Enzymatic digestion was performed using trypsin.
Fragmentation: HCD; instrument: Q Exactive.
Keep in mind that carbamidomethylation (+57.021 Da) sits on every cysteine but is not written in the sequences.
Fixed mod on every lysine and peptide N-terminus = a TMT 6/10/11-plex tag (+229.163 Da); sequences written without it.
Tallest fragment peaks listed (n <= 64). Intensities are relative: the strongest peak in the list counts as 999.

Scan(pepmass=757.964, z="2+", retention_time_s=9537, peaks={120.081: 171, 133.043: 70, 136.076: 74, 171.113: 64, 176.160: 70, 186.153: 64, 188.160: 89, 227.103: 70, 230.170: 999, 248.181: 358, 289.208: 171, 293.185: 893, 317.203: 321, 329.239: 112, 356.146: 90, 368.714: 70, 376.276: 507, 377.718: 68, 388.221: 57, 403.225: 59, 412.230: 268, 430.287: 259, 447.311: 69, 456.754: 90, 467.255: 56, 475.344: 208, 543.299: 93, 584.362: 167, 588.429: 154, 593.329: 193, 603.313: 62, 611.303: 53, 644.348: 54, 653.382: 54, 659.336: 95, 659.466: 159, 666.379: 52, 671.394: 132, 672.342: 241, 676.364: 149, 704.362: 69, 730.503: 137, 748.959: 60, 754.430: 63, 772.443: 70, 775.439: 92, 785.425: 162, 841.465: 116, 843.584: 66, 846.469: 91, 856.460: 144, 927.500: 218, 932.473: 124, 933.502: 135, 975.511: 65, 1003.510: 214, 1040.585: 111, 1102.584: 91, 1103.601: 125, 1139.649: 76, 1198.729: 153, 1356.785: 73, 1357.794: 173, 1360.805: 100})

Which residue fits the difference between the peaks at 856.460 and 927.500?
That is a gap of 71.040, so it matches alanine (A) (residue mass 71.037).

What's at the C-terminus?
Lysine, written K.

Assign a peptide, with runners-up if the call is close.
SPEELAALVK (prob. 99%)

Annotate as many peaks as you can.
y1	376.28
y2	475.34
y3	588.43
y4	659.47
y5	730.50
y6	843.58
y9	1198.73
b1	317.20
b3	543.30
b4	672.34
b5	785.43
b6	856.46
b7	927.50
b8	1040.59
b9	1139.65
a1	289.21
a4	644.35
parent-H2O++	748.96
internal PEE	356.15
internal PEELAA	611.30
whole tag	230.17

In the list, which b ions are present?
b1, b3, b4, b5, b6, b7, b8 and b9.

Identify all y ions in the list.
y1, y2, y3, y4, y5, y6 and y9.

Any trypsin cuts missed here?
No missed sites.

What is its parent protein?
Geranylgeranyl transferase type-2 subunit alpha (RABGGTA, Q92696), residues 81 to 90.